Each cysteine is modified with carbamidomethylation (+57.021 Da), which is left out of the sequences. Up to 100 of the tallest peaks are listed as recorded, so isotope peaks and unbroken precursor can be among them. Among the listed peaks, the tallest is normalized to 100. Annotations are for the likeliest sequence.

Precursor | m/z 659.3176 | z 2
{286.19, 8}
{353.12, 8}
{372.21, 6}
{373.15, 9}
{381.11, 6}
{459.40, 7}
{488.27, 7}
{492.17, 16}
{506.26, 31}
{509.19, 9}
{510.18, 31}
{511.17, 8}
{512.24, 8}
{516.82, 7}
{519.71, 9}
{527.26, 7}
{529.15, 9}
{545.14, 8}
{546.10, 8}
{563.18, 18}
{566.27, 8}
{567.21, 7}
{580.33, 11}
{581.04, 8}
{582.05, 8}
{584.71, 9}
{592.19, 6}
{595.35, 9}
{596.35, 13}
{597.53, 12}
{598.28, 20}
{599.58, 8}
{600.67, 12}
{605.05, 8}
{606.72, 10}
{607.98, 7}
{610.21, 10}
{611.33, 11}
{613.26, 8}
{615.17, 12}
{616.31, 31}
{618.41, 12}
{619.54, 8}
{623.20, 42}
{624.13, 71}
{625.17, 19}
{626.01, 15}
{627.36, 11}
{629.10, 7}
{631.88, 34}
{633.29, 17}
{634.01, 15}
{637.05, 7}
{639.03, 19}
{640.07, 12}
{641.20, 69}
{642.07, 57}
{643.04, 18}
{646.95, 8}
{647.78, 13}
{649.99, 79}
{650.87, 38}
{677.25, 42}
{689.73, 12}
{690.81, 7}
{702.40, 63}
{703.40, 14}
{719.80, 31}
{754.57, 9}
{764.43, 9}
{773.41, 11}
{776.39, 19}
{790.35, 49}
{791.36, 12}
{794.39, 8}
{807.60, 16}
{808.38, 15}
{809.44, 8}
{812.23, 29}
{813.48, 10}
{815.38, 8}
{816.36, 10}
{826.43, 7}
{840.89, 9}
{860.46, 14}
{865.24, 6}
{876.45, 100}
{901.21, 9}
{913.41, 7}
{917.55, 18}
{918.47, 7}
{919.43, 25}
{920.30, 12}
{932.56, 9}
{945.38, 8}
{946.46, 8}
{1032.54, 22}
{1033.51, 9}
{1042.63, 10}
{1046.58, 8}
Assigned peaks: 649.99 precursor-H2O++; 641.20 b6; 790.35 y7; 677.25 y6; 510.18 b5-H2O; 919.43 y8; 1032.54 y9; 563.18 y5; 492.17 y4; 791.36 y7 isotope; 920.30 y8 isotope; 1033.51 y9 isotope; 566.27 y10++; 511.17 b5-H2O isotope; 286.19 b3; 546.10 y5-NH3; 545.14 y5-H2O; 826.43 b8; 913.41 b9; 516.82 y9++; 381.11 b4-H2O
Peptide: EGVLELNASDDR, 0.99
Mods: none | Theoretical neutral mass: 1316.6208 Da | Explained intensity: 27% | Bond coverage: 8 of 11 | Observed mass: 1316.621 Da

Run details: The peptides come from proteins digested with trypsin. Fragment ions were generated by CID. Expect fragment mass errors of up to 0.5 m/z.